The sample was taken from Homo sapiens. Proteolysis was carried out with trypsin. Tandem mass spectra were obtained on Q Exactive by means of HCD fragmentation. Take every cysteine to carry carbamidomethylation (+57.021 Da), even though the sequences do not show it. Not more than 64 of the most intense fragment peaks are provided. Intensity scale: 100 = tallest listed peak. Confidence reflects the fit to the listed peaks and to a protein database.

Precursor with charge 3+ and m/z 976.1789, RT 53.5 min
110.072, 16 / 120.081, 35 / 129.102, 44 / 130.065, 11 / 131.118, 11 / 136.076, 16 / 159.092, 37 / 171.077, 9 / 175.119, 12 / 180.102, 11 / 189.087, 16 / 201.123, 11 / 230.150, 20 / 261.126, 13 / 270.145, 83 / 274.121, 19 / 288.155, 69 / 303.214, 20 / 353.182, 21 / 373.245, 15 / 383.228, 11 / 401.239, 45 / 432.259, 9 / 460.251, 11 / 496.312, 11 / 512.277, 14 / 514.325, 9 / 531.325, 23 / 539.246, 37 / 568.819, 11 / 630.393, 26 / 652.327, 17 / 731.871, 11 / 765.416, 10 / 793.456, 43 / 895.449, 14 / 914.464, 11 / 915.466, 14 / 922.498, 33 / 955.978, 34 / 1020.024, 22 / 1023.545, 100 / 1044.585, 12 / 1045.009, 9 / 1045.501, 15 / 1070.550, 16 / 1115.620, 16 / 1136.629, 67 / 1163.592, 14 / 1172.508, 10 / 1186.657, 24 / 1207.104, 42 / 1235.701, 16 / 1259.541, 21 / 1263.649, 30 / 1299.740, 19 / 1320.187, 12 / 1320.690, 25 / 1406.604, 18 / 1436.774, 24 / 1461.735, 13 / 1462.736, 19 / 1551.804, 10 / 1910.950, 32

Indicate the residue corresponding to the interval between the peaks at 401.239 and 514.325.
Taking the difference yields 113.086, in agreement with leucine or isoleucine (L/I), residue mass 113.084.

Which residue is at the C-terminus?
Lysine, K.

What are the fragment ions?
120.081,imm F
129.102,y_1-18
136.076,imm Y
159.092,imm W
171.077,b_2-18
189.087,b_2
201.123,int LS
230.150,int TK
270.145,b_3-18
274.121,int SW
288.155,b_3
303.214,y_2
373.245,a_4
383.228,b_4-18
401.239,b_4
432.259,y_3
496.312,b_5-18
512.277,y_8^2+
514.325,b_5
531.325,y_4
568.819,y_9^2+
630.393,y_5
793.456,y_6
922.498,y_7
955.978,y_17^2+
1020.024,y_18^2+
1023.545,y_8
1070.550,y_19^2+
1136.629,y_9
1163.592,y_20^2+
1207.104,y_21^2+
1235.701,y_10
1263.649,y_22^2+
1320.187,y_23^2+
1320.690,y_23^2+ iso1
1436.774,y_13
1551.804,y_14
1910.950,y_17

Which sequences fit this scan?
TSVILSWTKPDFDGGSVITEYVVERK (0.99)